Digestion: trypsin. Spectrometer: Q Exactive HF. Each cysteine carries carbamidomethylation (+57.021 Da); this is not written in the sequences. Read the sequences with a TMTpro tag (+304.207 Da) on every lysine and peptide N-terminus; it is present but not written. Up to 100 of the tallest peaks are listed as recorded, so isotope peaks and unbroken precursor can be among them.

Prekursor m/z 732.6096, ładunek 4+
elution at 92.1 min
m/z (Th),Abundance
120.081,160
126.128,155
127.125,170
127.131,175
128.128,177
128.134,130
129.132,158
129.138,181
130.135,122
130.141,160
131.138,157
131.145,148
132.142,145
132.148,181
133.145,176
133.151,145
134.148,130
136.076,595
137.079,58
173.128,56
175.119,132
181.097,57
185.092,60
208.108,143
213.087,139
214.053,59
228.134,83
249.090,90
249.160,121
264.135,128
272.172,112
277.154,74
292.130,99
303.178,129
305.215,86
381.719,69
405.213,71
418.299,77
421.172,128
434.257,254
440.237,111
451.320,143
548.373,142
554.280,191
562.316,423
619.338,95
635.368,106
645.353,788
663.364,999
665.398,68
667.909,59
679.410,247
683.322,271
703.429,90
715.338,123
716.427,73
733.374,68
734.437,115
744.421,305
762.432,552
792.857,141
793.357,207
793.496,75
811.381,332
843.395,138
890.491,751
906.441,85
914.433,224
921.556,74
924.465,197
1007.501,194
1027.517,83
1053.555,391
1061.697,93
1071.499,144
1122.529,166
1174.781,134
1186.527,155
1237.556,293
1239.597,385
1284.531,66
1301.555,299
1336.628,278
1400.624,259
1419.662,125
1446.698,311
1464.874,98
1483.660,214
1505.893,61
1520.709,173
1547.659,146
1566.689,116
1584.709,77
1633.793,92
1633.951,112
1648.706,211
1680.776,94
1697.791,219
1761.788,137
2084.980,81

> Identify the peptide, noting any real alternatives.
1) EQTVQYILTM(ox)VDDM(ox)LQENHQR: 0.99

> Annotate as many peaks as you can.
reporter ion 126.128 | reporter ion 127.125 | reporter ion 127.131 | reporter ion 128.128 | reporter ion 128.134 | reporter ion 129.132 | reporter ion 129.138 | reporter ion 130.135 | reporter ion 130.141 | reporter ion 131.138 | reporter ion 131.145 | reporter ion 132.142 | reporter ion 132.148 | reporter ion 133.145 | reporter ion 133.151 | reporter ion 134.148 | immonium Y 136.076 | immonium Y isotope 137.079 | y1+ 175.119 | int. VQ 228.134 | int. TM(ox) 249.090 | int. YI-CO 249.160 | int. QY-CO 264.135 | int. YI 277.154 | int. QY 292.130 | y2+ 303.178 | cleaved tag 305.215 | int. QYI 405.213 | b1+ 434.257 | y3+ 440.237 | y4+ 554.280 | b2+ 562.316 | a3+ 635.368 | b3-H2O+ 645.353 | b3+ 663.364 | y5+ 683.322 | a4+ 734.437 | b4-H2O+ 744.421 | b4+ 762.432 | y6+ 811.381 | b5+ 890.491 | y7+ 924.465 | y8-CH4SO+ 1007.501 | b6+ 1053.555 | y8+ 1071.499 | y9-CH4SO+ 1122.529 | y9+ 1186.527 | y10-CH4SO+ 1237.556 | y10-NH3+ 1284.531 | y10+ 1301.555 | y11-CH4SO+ 1336.628 | y11+ 1400.624 | y12-CH4SO+ 1483.660 | y12+ 1547.659 | y13-CH4SO+ 1584.709 | y13+ 1648.706 | y14-CH4SO+ 1697.791 | y14+ 1761.788

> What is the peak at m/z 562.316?
The m/z 562.316 peak is b2+, meaning the first 2 residues (EQ), charge 1+.

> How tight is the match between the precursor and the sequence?
Calculation gives m/z 732.6104, hence an error of -1.1 ppm.